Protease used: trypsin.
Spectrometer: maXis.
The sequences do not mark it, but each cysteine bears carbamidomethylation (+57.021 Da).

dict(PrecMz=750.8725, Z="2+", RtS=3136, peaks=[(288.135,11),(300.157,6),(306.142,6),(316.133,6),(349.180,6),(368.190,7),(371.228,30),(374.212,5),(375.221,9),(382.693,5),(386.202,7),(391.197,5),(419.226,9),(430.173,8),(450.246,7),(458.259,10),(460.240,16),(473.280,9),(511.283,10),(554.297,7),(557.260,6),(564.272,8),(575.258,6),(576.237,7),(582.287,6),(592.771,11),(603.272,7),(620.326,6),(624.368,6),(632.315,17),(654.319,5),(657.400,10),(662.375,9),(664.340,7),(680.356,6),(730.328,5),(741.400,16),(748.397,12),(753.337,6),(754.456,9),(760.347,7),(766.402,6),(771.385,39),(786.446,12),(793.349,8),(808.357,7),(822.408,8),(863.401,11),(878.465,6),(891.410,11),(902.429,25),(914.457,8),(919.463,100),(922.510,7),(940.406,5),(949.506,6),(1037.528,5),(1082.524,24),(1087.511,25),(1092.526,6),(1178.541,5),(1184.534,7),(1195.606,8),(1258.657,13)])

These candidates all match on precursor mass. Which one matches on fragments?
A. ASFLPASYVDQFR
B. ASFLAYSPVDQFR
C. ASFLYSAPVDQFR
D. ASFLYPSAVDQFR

Chosen: D (ASFLYPSAVDQFR). Count the b and y ions that match: 6 for A, 6 for B, 9 for C and 11 for D.

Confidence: 90%
Labelled peaks:
- 288.135: b_3-H2O
- 306.142: b_3
- 368.190: y_6++
- 419.226: b_4
- 450.246: y_3
- 460.240: y_8++
- 554.297: a_5
- 564.272: b_5-H2O
- 582.287: b_5
- 664.340: y_5
- 822.408: y_7
- 902.429: y_8-NH3
- 919.463: y_8
- 1082.524: y_9
- 1195.606: y_10